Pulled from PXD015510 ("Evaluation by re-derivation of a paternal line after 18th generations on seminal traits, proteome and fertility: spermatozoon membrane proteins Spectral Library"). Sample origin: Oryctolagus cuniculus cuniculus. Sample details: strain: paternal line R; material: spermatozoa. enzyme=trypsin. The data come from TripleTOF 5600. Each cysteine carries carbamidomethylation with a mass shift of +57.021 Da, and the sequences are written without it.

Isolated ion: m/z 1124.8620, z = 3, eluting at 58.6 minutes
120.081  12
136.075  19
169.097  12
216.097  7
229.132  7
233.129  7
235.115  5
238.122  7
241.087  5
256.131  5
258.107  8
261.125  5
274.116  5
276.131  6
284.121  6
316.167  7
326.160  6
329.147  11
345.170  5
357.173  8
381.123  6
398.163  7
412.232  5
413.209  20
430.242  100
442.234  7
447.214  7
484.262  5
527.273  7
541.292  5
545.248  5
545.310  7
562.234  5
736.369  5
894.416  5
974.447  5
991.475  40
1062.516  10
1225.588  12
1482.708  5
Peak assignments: 430.242: y4, 894.416: y7 +YWD, 991.475: y8 +P, 1062.516: y9 +A, 1225.588: y10 +Y, 1482.708: y13 +SGL, 442.234: b4, 541.292: b5 +V, 229.132: y2-NH3, 316.167: y3-NH3, 412.232: y4-H2O, 413.209: y4-NH3, 357.173: y6-H2O^2, 974.447: y8-NH3, 169.097: int(PA), 233.129: int(PY-CO), 238.122: int(PSA-H2O), 256.131: int(PSA), 261.125: int(PY), 329.147: int(AQE), 381.123: int(YGC), 562.234: int(PYWD), 120.081: Imm-F, 136.075: Imm-Y
Proposed sequence: LAQEVGTSYGCYFVPAFSGLYAPYWDPSAR, 90%
Mods: only the fixed ones
Chemical formula: C158H218N36O45S
Taxon: Oryctolagus cuniculus